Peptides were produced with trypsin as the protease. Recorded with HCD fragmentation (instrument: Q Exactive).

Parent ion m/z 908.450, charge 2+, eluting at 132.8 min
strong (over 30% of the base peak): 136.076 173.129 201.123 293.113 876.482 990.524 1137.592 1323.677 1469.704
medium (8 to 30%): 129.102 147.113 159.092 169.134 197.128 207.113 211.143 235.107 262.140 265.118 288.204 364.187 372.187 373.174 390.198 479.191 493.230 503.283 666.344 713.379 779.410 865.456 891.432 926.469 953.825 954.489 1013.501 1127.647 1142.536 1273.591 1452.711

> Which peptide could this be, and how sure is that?
1. SLYEWFNPLYLQDK	very strong

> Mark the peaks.
129.102 -> y1-H2O, 136.076 -> Imm-Y, 147.113 -> y1, 159.092 -> Imm-W, 173.129 -> a2, 201.123 -> b2, 211.143 -> PL internal, 262.140 -> y2, 265.118 -> YE-CO internal, 293.113 -> YE internal, 364.187 -> b3, 372.187 -> y3-H2O, 373.174 -> y3-NH3, 390.198 -> y3, 479.191 -> YEW internal, 493.230 -> b4, 503.283 -> y4, 666.344 -> y5, 876.482 -> y7, 990.524 -> y8, 1137.592 -> y9, 1323.677 -> y10, 1452.711 -> y11

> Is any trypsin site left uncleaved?
It has none.

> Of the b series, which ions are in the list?
b2, b3 and b4.

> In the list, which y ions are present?
y1, y2, y3, y4, y5, y7, y8, y9, y10 and y11.